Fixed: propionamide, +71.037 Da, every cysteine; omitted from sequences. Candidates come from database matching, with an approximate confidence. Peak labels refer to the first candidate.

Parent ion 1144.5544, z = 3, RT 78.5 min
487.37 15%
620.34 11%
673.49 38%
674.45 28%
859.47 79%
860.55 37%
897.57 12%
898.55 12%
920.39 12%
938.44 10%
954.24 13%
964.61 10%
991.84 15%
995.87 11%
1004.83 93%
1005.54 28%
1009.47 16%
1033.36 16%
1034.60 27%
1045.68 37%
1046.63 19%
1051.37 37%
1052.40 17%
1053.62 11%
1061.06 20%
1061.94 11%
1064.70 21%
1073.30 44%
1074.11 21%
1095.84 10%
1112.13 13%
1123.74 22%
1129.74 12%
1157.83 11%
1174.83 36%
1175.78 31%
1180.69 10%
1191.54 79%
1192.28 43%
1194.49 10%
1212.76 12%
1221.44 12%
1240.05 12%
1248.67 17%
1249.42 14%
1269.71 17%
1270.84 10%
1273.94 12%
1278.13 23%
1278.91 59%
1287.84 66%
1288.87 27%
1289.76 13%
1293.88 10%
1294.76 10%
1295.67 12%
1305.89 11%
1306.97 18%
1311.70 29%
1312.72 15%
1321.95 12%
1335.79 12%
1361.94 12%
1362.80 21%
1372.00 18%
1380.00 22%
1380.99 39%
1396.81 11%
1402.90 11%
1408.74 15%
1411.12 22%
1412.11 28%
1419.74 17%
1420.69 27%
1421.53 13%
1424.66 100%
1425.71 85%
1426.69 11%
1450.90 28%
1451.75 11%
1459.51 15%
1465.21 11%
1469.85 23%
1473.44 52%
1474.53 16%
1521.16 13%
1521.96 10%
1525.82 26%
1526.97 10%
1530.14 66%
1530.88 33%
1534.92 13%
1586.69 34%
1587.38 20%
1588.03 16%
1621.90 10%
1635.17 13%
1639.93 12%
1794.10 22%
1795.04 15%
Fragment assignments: y4 487.37; y5 +W 673.49; y6 +W 859.47; y8 +SV 1045.68; y9 +E 1174.83; y10 +I 1287.84; y11 +Y 1450.90; y14 +DNN 1794.10; y14^2 897.57; y15^2 +L 954.24; y16^2 +T 1004.83; y17^2 +I 1061.06; y19^2 +PY 1191.54; y21^2 +DN 1305.89; y23^2 +DL 1419.74; b9 1051.37; b11 +PY 1311.70; b12 +I 1424.66; b13 +T 1525.82; b17^2 991.84; b18^2 +Y 1073.30; b19^2 +I 1129.74; b24^2 1473.44; b25^2 +I 1530.14; b26^2 +L 1586.69; b9-NH3 1034.60; y6 iso1 860.55; y8 iso1 1046.63; b9 iso1 1052.40; y9 iso1 1175.78; y10 iso1 1288.87; b11 iso1 1312.72; b12 iso1 1425.71; y11 iso1 1451.75; b13 iso1 1526.97; y14 iso1 1795.04
Top hit: MAYEVDLDNPYITLDNNYIESVWWILNK
Confidence: confident
Other contenders: none in contention
Elemental formula: C159H231N35O48S | Monoisotopic mass: 3430.6431 Da | Mass error: -0.5 ppm | Matched intensity: 55% | Bonds covered: 16 of 27 | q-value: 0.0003 | Protein: Isoleucine--tRNA ligase (ileS, Q182V2) | Organism: Clostridioides difficile

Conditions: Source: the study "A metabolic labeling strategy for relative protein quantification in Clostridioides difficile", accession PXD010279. The sample comes from Clostridioides difficile 630. Experimental condition: strain: 630Δerm; material: cells; extract: cytosolic protein fraction; medium: brain heart infusion (BHI) complex medium; time: late exponential phase; internal standard: 15N-labelled cells grown on 15N-CDCM. Cleavage enzyme: trypsin. Tandem mass spectra were obtained on LTQ Orbitrap Velos by means of CID fragmentation. Low-resolution MS/MS; allow 0.5 m/z on fragment masses.